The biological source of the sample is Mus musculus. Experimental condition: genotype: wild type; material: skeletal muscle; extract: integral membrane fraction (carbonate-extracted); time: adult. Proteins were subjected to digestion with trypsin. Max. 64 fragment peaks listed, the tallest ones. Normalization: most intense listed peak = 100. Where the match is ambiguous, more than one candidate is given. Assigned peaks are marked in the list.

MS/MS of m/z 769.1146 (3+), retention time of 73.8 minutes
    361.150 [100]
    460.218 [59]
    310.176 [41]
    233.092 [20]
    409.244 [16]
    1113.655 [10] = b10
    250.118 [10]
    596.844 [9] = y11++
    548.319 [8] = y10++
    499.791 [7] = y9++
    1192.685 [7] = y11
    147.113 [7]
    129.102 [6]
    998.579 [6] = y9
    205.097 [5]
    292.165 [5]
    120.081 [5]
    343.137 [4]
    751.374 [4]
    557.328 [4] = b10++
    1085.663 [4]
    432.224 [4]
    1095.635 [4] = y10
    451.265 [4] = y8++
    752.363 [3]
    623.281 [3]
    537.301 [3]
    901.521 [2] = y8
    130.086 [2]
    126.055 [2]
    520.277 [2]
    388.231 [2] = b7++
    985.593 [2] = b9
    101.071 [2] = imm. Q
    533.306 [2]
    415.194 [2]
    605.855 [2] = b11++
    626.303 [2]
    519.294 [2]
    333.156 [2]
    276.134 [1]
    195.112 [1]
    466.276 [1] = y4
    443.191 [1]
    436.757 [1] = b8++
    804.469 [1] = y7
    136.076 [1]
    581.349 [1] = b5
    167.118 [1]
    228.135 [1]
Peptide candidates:
* RKPQAPPPLQPPPPPLQPPPR: 0.99
Mods: none; Molecular formula: C108H173N31O25; Calculated monoisotopic mass: 2304.3219 Da; Cleavages seen: 10 of 20; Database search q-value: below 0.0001; Protein: Junctional sarcoplasmic reticulum protein 1 (Jsrp1, Q3MI48); Location: 95-115; Order taken from the database: R1-A5, P15-Q17, P18-R21